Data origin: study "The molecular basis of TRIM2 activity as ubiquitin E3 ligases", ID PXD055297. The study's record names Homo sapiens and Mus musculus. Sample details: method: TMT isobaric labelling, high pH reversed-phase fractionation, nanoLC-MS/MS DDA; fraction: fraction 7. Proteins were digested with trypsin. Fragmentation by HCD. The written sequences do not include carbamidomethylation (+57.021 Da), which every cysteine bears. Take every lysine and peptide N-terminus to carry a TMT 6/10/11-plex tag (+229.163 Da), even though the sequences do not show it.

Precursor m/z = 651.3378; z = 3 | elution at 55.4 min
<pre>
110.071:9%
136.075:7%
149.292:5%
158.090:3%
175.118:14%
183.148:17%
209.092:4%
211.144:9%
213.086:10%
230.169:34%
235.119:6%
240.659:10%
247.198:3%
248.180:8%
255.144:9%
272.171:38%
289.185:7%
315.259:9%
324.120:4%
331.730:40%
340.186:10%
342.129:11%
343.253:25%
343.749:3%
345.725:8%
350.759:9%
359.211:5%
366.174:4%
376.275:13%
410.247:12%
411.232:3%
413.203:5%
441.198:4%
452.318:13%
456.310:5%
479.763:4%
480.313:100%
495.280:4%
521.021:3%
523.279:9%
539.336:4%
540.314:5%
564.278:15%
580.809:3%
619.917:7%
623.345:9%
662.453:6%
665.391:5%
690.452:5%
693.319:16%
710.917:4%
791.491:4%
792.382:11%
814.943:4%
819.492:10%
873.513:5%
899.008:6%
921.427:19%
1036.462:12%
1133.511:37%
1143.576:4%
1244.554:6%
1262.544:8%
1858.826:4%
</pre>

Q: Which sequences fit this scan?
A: LHPLEPDEVEYEPR
Reliability: high, 99%

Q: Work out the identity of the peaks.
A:
H immonium 110.071
Y immonium 136.075
y1-NH3 158.090
y1 175.118
internal PL-CO 183.148
internal PL 211.144
internal PD 213.086
intact tag 230.169
internal HP 235.119
b2²⁺ 240.659
y2-NH3 255.144
y2 272.171
b3²⁺ 289.185
a1 315.259
internal EPD-H2O 324.120
internal PLE 340.186
internal EPD 342.129
b1 343.253
b4²⁺ 345.725
b5²⁺ 410.247
internal PDEV 441.198
a2 452.318
b2 480.313
y4 564.278
b8²⁺ 580.809
a4 662.453
b4 690.452
y5 693.319
a5 791.491
y6 792.382
b5 819.492
y7 921.427
y8 1036.462
y9 1133.511
y10-H2O 1244.554
y10 1262.544